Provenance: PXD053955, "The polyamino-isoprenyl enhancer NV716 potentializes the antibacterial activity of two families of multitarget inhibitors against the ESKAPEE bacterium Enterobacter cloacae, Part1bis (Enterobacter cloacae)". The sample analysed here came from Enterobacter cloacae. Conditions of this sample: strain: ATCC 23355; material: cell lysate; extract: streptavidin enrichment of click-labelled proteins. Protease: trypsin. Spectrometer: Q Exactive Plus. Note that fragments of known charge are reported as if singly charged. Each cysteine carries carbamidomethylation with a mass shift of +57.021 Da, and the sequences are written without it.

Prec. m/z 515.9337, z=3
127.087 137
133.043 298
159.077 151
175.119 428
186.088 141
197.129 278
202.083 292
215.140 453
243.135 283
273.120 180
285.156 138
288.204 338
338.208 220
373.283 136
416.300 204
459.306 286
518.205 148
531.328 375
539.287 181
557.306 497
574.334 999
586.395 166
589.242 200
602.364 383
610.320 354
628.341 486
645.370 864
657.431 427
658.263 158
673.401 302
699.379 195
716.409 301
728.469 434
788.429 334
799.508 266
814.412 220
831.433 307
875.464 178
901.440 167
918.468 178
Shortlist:
* ELISNASDAADK(carb)LR (prob. 90%)
Chemical formula: C63H108N20O25 | Monoisotopic mass: 1544.7794 Da | Share of listed intensity explained: 57% | Cleavages seen: 9 of 13 | Observed mass: 1544.779 Da | Residues the ladder does not order: E1-L2, I3-A6
Explained peaks:
127.087 137 unknown
133.043 298 unknown
159.077 151 internal-AS
175.119 428 y(1)
186.088 141 internal-NA
197.129 278 unknown
202.083 292 internal-SN
215.140 453 a(2)
243.135 283 b(2)
273.120 180 internal-SNA
285.156 138 unknown
288.204 338 y(2)
338.208 220 b(3)-H2O
373.283 136 unknown
416.300 204 unknown
459.306 286 y(3)
518.205 148 unknown
531.328 375 unknown
539.287 181 b(5)-H2O
557.306 497 y(4)-NH3
574.334 999 y(4)
586.395 166 unknown
589.242 200 unknown
602.364 383 unknown
610.320 354 b(6)-H2O
628.341 486 unknown
645.370 864 y(5)
657.431 427 unknown
658.263 158 unknown
673.401 302 unknown
699.379 195 y(6)-NH3
716.409 301 y(6)
728.469 434 unknown
788.429 334 unknown
799.508 266 unknown
814.412 220 y(7)-NH3
831.433 307 y(7)
875.464 178 unknown
901.440 167 unknown
918.468 178 y(8)